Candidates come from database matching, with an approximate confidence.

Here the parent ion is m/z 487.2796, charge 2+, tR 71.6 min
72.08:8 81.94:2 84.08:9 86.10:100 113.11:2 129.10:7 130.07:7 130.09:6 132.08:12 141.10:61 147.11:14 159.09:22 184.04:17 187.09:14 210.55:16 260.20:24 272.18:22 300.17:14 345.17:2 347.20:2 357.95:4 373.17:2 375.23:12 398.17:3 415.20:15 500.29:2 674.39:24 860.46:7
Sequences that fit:
- LWWLDLK (high)
Modified residues: none
Calculated monoisotopic mass: 972.5433 Da
Share of listed intensity explained: 65%
Bond coverage: 5 of 6
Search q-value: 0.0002
Protein: Hemopexin (HPX, P02790)
Observed mass: 972.545 Da
Labelled peaks: 86.10 [imm(L/I)] | 260.20 [y2] | 674.39 [y5] | 272.18 [a2] | 159.09 [imm(W)] | 415.20 [internal-WLD] | 147.11 [y1] | 300.17 [b2] | 375.23 [y3] | 84.08 [imm(K-NH3)] | 129.10 [y1-H2O] | 860.46 [y6] | 130.09 [y1-NH3] | 345.17 [internal-WW-CO] | 373.17 [internal-WW]

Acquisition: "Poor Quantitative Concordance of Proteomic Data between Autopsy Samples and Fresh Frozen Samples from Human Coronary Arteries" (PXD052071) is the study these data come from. The sample was prepared from Homo sapiens. Guanidine extraction, ethanol precipitation, deglycosylation with PNGase F in 18O-water, reduction and alkylation, Trypsin/LysC digestion, C18 cleanup; nanoLC (EASY-Spray C18, 50 cm, 120 min) on Q Exactive HF, DDA top-15 HCD, label-free. Protease for the digest: trypsin. Instrument = Q Exactive HF; fragmentation = HCD.